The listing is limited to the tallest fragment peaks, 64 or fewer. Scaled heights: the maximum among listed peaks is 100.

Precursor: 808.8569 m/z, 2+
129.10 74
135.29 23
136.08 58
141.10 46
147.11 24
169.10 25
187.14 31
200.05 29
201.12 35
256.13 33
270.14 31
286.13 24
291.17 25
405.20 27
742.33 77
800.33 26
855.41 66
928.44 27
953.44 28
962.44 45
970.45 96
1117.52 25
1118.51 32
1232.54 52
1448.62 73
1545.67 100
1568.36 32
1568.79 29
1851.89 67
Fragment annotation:
147.11  y1
291.17  y3
405.20  y4
742.33  y7
855.41  y8
970.45  y9
1117.52  y10
1232.54  y11
1448.62  y13
1545.67  y14
169.10  b2
256.13  b3
129.10  y1-H2O
141.10  a2
800.33  p-NH3 2+
201.12  internal-LS
136.08  imm Y
Suggested sequence: APSEDFDLSSYNSGK
Certainty: confident
Monoisotopic mass: 1615.7002 Da | Precursor error: -0.6 ppm | Matched intensity: 68% | Backbone bonds with an ion: 11 of 14 | Neutral mass: 1615.699 Da | Residues the ladder does not order: S9-Y11, S13-G14

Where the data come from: The sample was obtained from Arabidopsis thaliana. The sample: material: seedlings; time: 14 days; extract: anti-GFP co-immunoprecipitate. The proteins underwent trypsin digestion. Spectra were acquired on Q Exactive. Fragments with a clear isotope pattern were recalculated as singly charged ions.